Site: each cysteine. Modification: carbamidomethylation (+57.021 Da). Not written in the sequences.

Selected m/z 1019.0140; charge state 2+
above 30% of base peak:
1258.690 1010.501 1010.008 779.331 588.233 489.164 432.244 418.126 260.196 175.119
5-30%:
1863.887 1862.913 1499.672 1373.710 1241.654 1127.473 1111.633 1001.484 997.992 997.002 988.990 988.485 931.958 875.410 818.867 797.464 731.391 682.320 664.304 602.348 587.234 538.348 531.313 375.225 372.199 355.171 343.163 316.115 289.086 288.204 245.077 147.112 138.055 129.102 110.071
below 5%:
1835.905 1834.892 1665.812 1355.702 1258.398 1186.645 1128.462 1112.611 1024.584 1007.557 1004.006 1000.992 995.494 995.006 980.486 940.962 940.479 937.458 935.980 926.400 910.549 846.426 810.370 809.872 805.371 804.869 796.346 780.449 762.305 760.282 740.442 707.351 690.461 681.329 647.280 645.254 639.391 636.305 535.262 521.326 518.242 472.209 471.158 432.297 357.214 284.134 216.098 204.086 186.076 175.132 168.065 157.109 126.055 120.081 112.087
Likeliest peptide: AGSRYEDFSNLGTTHLLR (very high)
Modified residues: none | Formula: C88H137N27O29 | Monoisotopic mass: 2036.0076 Da | Precursor mass error: +2.9 ppm | Share of listed intensity explained: 51% | Protein: Cytochrome b-c1 complex subunit 2, mitochondrial (UQCRC2, P22695) | Position in protein: 67-84 | Species: Homo sapiens
Peak assignments: {"imm. H": 110.07, "imm. R-NH3": 112.09, "imm. F": 120.08, "y1-H2O": 157.11, "y1": 175.12, "b3": 216.10, "ED internal": 245.08, "y2": 288.20, "b4-NH3": 355.17, "b4": 372.20, "b5-NH3": 518.24, "y4-NH3": 521.33, "b5": 535.26, "y4": 538.35, "a6": 636.31, "y5": 639.39, "b6-NH3": 647.28, "b6": 664.30, "y6": 740.44, "b7-NH3": 762.31, "b7": 779.33, "y7-NH3": 780.45, "y7": 797.46, "b15-H2O^2+": 809.87, "b15-NH3^2+": 810.37, "b15^2+": 818.87, "b16^2+": 875.41, "y8": 910.55, "b8": 926.40, "b17^2+": 931.96, "y9-NH3": 1007.56, "precursor-H2O^2+": 1010.01, "precursor-NH3^2+": 1010.50, "y9": 1024.58, "y10": 1111.63, "b10": 1127.47, "y11-NH3": 1241.65, "y11": 1258.69, "y12-H2O": 1355.70, "y12": 1373.71, "b14": 1499.67, "y14": 1665.81, "b17": 1862.91}

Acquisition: Sampled organism(s): Homo sapiens. The sample: material: ejaculated spermatozoa. Proteolysis: trypsin. MS2 fragmentation method: HCD.